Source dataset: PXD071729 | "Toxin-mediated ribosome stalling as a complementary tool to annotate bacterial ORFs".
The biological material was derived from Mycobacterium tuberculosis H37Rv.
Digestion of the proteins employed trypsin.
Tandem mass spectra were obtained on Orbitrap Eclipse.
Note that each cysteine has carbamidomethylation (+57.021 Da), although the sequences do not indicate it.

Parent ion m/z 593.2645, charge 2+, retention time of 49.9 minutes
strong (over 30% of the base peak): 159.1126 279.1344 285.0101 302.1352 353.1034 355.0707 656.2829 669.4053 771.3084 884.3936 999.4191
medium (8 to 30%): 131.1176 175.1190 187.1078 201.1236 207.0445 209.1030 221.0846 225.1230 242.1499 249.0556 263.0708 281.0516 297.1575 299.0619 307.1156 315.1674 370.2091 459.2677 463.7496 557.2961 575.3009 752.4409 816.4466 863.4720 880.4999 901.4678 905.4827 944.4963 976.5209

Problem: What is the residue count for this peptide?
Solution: Length: 10 residues.

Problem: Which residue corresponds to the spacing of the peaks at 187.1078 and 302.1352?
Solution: The observed gap, 115.0274, agrees with the residue mass of aspartate (D), 115.0269.

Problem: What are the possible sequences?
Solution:
#1 SVDIDGCTYR | firm, 99%

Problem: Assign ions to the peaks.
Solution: 159.1126 a2, 175.1190 y1, 187.1078 b2, 302.1352 b3, 656.2829 y5, 771.3084 y6, 884.3936 y7, 999.4191 y8
Likely also present: IQQM[+15.9949]PLGINR (2+), giving 242.1499 b2, 370.2091 b3, 459.2677 y4, 669.4053 y6, 944.4963 y8